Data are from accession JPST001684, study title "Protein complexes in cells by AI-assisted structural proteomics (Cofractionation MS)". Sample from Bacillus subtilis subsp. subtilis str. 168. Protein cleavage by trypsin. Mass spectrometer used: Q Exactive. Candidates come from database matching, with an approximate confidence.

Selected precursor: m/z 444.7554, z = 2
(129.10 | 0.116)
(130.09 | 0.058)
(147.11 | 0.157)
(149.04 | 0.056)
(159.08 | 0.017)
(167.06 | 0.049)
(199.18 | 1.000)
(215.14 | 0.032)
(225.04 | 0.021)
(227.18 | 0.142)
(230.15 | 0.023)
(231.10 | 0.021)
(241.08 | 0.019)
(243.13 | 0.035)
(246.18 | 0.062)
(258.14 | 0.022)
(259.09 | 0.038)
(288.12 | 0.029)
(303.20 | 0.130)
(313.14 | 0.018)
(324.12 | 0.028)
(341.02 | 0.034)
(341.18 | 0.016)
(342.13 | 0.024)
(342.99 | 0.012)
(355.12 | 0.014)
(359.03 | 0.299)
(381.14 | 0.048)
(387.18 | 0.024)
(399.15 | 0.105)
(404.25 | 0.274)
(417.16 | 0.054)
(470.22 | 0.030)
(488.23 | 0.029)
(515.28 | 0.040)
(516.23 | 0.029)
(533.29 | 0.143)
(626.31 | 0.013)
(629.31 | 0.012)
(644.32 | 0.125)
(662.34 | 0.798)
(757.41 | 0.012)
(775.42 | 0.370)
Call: IIEETGVK, 99%
PTMs: none
Error: -0.2 ppm
Intensity explained: 81%
Backbone bonds with an ion: 7 of 7
Source protein: Polyribonucleotide nucleotidyltransferase (pnp, P50849)
Precursor neutral mass: 887.496 Da
Interpreted peaks:
147.11,y1
246.18,y2
303.20,y3
404.25,y4
533.29,y5
662.34,y6
775.42,y7
227.18,b2
129.10,y1-H2O
130.09,y1-NH3
515.28,y5-H2O
258.14,y5-H2O²⁺
644.32,y6-H2O
757.41,y7-H2O
199.18,a2
159.08,internal TG
215.14,internal IE-CO
231.10,internal ET
241.08,internal EE-H2O
243.13,internal IE
259.09,internal EE
288.12,internal ETG
387.18,internal ETGV
417.16,internal EETG